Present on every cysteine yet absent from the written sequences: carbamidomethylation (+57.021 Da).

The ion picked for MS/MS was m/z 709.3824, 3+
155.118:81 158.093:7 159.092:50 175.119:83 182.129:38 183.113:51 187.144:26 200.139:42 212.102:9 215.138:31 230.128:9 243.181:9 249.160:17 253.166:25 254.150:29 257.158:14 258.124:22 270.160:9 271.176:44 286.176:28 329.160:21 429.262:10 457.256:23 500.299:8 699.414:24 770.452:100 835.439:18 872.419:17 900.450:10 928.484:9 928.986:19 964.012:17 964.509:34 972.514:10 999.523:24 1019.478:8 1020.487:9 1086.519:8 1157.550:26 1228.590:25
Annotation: y1-17 (158.093), Imm-W (159.092), y1 (175.119), b2-18 (182.129), b2-17 (183.113), internal-TI-28 (187.144), b2 (200.139), internal-PN (212.102), internal-TI (215.138), internal-AW-28 (230.128), a3 (243.181), b3-18 (253.166), b3-17 (254.150), y2-17 (257.158), internal-AW (258.124), b3 (271.176), internal-AAW (329.160), a4 (429.262), b4 (457.256), y6 (699.414), y7 (770.452), y15(2+) (835.439), y16(2+) (928.484), y16(2+) 13C (928.986), y17(2+) (964.012), y17(2+) 13C (964.509), y18(2+) (999.523)
Top hit: KAAWASLIERDDAPNTIVR [0.90]
Formula: C93H152N28O29; Theoretical neutral mass: 2125.1280 Da; Mass error: -1.2 ppm; Intensity explained: 76%; Backbone bonds with an ion: 7 of 18; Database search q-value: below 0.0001; Residues the ladder does not order: A5-D12, P14-V18

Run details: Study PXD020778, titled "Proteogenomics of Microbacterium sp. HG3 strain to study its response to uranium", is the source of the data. Material from Microbacterium sp. was analysed. Sample details: strain: HG3. Peptides were produced with trypsin as the protease. MS/MS acquired on Q Exactive HF.